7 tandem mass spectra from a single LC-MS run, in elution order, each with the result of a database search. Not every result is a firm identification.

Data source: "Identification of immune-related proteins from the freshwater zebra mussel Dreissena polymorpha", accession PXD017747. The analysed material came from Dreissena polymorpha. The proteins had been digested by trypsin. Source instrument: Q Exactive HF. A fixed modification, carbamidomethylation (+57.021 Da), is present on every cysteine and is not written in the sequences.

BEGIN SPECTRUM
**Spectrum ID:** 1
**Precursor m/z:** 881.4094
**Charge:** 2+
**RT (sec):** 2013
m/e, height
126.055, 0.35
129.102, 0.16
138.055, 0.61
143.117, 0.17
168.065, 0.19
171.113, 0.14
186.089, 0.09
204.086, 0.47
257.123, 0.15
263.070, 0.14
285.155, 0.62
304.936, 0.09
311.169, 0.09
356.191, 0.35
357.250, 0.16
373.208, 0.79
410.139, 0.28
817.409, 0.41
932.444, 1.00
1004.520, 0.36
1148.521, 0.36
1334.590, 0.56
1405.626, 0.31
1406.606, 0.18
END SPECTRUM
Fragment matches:
357.250: y3 +PIK
932.444: y9
1148.521: y11 +SE
1334.590: y13 +GE
1405.626: y14 +A
171.113: b2 +AV
285.155: b3 +N
356.191: b4 +A
129.102: y1-H2O
143.117: a2
186.089: NA internal
257.123: NAA internal
Top hit: AVNAAGESEPSGCSSPIK isolated at M+1 - probable, 90%
Calculated mass: 1759.8047 Da
Bond coverage: 7 of 17

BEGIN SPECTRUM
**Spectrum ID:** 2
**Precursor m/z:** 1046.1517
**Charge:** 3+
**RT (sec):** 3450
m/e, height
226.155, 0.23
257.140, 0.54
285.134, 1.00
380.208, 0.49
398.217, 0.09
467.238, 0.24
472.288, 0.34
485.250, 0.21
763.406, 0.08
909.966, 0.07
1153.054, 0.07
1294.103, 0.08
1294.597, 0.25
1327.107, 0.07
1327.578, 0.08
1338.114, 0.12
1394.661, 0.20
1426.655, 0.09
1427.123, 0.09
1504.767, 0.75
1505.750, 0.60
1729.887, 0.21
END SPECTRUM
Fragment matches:
472.288: y4
763.406: y6 +YQ
1504.767: y13
1729.887: y15 +PK
285.134: b2 +HF
398.217: b3 +L
485.250: b4 +S
380.208: b3-H2O
467.238: b4-H2O
257.140: a2
226.155: PK internal
Top hit: HFLSPADDEM[+15.9949]CSPKPCSIGQVYQPSIR isolated at M+1 - probable, 85%
Calculated mass: 3134.4260 Da
Bond coverage: 7 of 26

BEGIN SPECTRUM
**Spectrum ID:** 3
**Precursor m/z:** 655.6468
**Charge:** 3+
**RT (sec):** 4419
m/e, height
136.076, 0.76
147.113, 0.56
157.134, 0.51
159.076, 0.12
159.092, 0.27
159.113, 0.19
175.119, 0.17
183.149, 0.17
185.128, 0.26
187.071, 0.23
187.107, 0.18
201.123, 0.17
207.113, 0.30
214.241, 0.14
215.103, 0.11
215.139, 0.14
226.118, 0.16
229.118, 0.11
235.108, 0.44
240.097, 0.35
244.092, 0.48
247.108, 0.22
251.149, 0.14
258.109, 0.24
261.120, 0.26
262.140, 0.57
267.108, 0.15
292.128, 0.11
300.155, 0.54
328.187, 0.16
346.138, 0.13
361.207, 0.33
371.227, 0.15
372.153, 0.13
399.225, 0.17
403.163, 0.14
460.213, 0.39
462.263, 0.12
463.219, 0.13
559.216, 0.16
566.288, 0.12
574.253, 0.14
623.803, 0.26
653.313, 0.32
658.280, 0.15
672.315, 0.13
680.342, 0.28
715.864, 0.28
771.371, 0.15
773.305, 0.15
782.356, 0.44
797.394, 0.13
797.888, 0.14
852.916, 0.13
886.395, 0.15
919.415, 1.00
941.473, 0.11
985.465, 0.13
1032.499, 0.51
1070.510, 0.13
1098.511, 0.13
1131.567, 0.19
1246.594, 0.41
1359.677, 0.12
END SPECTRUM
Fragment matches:
147.113: y1 +K
262.140: y2 +D
361.207: y3 +V
653.313: y5 +YE
782.356: y6 +E
919.415: y7 +H
460.213: y7++
1032.499: y8 +I
1131.567: y9 +V
566.288: y9++
1246.594: y10 +D
623.803: y10++
1359.677: y11 +L
680.342: y11++
715.864: y12++ +A
797.394: y13++ +Y
244.092: b3 +GGE
372.153: b4 +Q
852.916: y14-NH3++
157.134: AL-CO internal
159.076: GE-CO internal
185.128: AL internal
187.071: GE internal
187.107: DV-CO internal
201.123: LD-CO internal
207.113: YA-CO internal
215.103: DV internal
229.118: LD internal
235.108: YA internal
240.097: EQ-H2O internal
251.149: IH internal
258.109: EQ internal
267.108: HE internal
292.128: QY internal
300.155: ALD internal
328.187: LDV internal
399.225: ALDV internal
463.219: YALD internal
559.216: HEYE internal
136.076: immonium Y
797.888: y13++ isotope
Top hit: GGEQYALDVIHEYEVDK - favoured, 75%

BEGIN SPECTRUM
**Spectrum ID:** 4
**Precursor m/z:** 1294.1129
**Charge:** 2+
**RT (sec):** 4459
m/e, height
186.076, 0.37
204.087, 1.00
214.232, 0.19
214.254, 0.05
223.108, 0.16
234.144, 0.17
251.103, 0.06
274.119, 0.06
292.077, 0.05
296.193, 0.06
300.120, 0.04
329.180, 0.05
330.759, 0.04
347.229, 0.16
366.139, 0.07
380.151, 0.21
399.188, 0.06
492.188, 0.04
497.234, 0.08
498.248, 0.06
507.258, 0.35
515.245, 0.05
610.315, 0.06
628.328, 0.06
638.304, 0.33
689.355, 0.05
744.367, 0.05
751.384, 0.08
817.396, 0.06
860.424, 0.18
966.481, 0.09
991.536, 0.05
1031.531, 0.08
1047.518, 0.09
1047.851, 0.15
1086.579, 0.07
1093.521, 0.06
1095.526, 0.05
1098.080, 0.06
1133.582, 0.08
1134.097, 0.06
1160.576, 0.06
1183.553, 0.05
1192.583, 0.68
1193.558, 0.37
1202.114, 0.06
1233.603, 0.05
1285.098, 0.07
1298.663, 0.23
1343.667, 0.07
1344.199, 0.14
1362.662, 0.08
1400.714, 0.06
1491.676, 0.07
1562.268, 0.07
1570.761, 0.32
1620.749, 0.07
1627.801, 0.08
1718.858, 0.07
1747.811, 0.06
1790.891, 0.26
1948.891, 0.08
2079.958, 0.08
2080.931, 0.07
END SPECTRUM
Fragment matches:
234.144: y2 +SK
347.229: y3 +L
507.258: y4 +C
638.304: y5 +M
751.384: y6 +I
966.481: y8 +SQ
1095.526: y9 +E
1192.583: y20++
300.120: b3 +SDP
399.188: b4 +V
498.248: b5 +V
1233.603: b11
1362.662: b12 +E
1491.676: b13 +E
1620.749: b14 +E
1948.891: b17 +SQI
2079.958: b18 +M
1183.553: y20-H2O++
1285.098: p-NH3++
329.180: SQI internal
Top hit: SDPVVSYRETVEEESQIMCLSK isolated at M+1 - secure, 99%
Calculated mass: 2585.1989 Da
Bond coverage: 13 of 21

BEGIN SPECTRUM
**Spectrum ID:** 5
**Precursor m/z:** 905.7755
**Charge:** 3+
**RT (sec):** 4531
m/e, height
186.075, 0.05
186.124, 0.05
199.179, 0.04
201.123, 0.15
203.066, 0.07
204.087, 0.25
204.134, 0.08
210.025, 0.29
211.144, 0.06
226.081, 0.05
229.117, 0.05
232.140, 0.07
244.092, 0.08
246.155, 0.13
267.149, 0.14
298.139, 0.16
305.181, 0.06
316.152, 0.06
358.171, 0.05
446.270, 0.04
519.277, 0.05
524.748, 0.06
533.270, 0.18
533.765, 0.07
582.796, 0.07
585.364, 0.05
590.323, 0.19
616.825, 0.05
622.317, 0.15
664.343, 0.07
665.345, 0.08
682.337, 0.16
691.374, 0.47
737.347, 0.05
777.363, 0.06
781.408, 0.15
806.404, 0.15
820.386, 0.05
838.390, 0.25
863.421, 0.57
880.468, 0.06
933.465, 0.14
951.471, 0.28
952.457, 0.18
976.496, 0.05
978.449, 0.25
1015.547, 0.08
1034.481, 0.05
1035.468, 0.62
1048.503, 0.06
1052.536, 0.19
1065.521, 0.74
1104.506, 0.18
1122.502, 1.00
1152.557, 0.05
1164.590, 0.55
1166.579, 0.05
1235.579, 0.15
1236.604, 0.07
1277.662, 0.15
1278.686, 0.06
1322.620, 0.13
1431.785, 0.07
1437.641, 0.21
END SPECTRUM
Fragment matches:
246.155: y2 +AR
446.270: y4 +TV
590.323: y6 +GS
691.374: y7 +T
806.404: y8 +D
863.421: y9 +G
978.449: y10 +D
1035.468: y11 +G
1122.502: y12 +S
1235.579: y13 +L
1322.620: y14 +S
1437.641: y15 +D
622.317: b5
737.347: b6 +D
838.390: b7 +T
951.471: b8 +L
1065.521: b9 +N
533.270: b9++
1164.590: b10 +V
582.796: b10++
1277.662: b11 +L
1104.506: y12-H2O
820.386: b7-H2O
933.465: b8-H2O
1048.503: b9-NH3
524.748: b9-NH3++
199.179: a2
201.123: SL internal
203.066: DS internal
229.117: LD internal
298.139: LDS-H2O internal
316.152: LDS internal
Top hit: LLEHEDTLNVLDSLSGDGDTGSTVAR isolated at M+1 - secure, 99%
Calculated mass: 2713.3042 Da
Bond coverage: 18 of 25

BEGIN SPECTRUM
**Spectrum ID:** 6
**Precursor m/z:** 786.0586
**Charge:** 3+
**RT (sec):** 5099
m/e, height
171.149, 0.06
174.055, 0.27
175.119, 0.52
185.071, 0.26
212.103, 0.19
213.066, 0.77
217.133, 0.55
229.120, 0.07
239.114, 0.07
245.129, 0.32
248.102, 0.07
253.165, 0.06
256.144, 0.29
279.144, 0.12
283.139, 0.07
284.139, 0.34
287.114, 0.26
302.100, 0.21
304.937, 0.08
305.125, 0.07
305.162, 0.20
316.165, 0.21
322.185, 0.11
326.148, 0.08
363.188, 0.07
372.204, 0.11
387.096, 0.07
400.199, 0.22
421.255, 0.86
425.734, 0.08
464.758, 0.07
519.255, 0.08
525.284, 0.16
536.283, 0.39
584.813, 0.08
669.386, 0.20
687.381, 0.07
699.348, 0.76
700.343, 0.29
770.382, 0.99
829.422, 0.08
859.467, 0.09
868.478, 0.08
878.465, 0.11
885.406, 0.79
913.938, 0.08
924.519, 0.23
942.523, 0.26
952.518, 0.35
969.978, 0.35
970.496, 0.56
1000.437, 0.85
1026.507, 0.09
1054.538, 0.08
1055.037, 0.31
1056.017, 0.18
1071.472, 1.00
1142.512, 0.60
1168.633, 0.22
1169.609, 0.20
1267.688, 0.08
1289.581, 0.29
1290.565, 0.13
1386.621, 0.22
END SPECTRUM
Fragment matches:
175.119: y1 +R
322.185: y2 +F
421.255: y3 +V
536.283: y4 +D
699.348: y5 +Y
770.382: y6 +A
885.406: y7 +D
1000.437: y8 +D
1071.472: y9 +A
1142.512: y10 +A
1289.581: y11 +F
1386.621: y12 +P
969.978: y16++
1026.507: y17++ +I
1055.037: y18++ +G
248.102: b2 +GW[+3.9949]
305.125: b3 +G
305.162: y2-NH3
519.255: y4-NH3
287.114: b3-H2O
400.199: b4-H2O
669.386: b6-H2O
952.518: b8-H2O
525.284: b9-H2O++
1267.688: b11-H2O
217.133: PF-CO internal
245.129: PF internal
256.144: PW-CO internal
284.139: PW internal
302.100: ADD internal
316.165: PFA internal
Top hit: GW[+3.9949]GIIRPWPFAADDAYDVFR - probable, 90%
Calculated mass: 2355.1437 Da
Bond coverage: 15 of 19

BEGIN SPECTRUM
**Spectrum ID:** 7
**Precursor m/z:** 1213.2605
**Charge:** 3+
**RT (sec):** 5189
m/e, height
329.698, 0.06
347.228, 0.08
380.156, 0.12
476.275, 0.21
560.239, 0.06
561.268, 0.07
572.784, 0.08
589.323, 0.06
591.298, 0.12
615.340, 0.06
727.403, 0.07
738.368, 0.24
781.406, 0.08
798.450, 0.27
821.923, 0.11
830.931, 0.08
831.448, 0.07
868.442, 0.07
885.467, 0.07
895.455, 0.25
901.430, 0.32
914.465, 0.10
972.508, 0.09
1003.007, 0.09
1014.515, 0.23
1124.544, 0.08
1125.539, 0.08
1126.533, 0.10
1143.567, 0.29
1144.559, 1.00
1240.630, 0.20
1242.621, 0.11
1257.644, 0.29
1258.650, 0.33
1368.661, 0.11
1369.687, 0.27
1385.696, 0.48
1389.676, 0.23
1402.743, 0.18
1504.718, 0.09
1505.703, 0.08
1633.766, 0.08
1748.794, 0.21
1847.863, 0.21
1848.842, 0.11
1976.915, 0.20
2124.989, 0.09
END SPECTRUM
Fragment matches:
347.228: y3 +LSK
476.275: y4 +E
591.298: y5 +D
738.368: y6 +F
901.430: y7 +Y
1014.515: y8 +L
1143.567: y9 +E
1242.621: y10 +V
1389.676: y11 +F
1504.718: y12 +D
1633.766: y13 +E
1748.794: y14 +D
1847.863: y15 +V
1976.915: y16 +E
1126.533: y18++ +KF
727.403: b6
798.450: b7 +A
885.467: b8 +S
972.508: b9 +S
1144.559: b11 +GD
572.784: b11++
1257.644: b12 +I
1385.696: b13 +Q
830.931: b15++ +KF
895.455: b16++ +E
1124.544: b20++
1368.661: b24++
1125.539: y9-H2O
781.406: b7-NH3
868.442: b8-NH3
1240.630: b12-NH3
821.923: b15-H2O++
1258.650: b12 isotope
Top hit: QSLRELASSGDIQKFEVDEDFVELYFDELSK isolated at M+1 - secure, 98%
Calculated mass: 3635.7519 Da
Bond coverage: 21 of 30